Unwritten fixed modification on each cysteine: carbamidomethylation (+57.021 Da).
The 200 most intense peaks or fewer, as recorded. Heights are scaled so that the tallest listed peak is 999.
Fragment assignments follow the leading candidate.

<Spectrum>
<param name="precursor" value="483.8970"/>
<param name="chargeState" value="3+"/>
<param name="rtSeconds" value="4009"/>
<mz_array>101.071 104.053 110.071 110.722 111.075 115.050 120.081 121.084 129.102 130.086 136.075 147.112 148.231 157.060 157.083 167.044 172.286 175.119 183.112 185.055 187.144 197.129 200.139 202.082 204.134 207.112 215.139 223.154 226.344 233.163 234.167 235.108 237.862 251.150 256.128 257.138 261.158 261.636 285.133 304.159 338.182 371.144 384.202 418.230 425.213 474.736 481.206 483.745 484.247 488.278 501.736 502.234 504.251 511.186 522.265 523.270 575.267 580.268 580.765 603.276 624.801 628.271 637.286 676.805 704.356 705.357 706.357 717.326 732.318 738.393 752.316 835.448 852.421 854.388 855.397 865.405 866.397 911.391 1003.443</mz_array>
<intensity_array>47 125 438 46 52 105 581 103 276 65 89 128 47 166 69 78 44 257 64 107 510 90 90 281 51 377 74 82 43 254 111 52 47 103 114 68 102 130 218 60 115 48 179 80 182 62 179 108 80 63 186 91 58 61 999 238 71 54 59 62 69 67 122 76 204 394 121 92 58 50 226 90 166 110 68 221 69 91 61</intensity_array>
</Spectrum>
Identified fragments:
y1: 175.119
y2: 338.182
y3: 425.213
y4: 522.265
y4²⁺: 261.636
y5: 637.286
y6: 752.316
y7: 865.405
y8²⁺: 501.736
y9²⁺: 575.267
y10²⁺: 624.801
b2: 202.082
y4-H2O: 504.251
b2-NH3: 185.055
b8-NH3: 911.391
int HI-CO: 223.154
int HI: 251.150
int FH-CO: 257.138
int FH: 285.133
int VFH: 384.202
imm H: 110.071
imm F: 120.081
imm Y: 136.075
imm H+i: 111.075
imm F+i: 121.084
y8²⁺+i: 502.234
y4+i: 523.270
Interpretation: SNVFHIDDPSYR
ID confidence: 99%
Mods: none
Molecular formula: C64H92N18O21
Monoisotopic mass: 1448.6684 Da
Precursor mass error: +0.5 ppm
Bond coverage: 10 of 11
Source protein: Protein DltD (BATR1942_17225, A0ABM5M2B4)
Position in protein: 257-268
Protein's organism: Bacillus atrophaeus
Residues the ladder does not order: S1-N2

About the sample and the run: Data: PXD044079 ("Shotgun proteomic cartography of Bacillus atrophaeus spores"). The specimen is from Bacillus atrophaeus ATCC 9372. Conditions of this sample: strain: ATCC 9372; material: spores; extract: SDS-PAGE single band, trypsin digest. Protein digestion was performed with trypsin. Spectra were acquired on Q Exactive HF.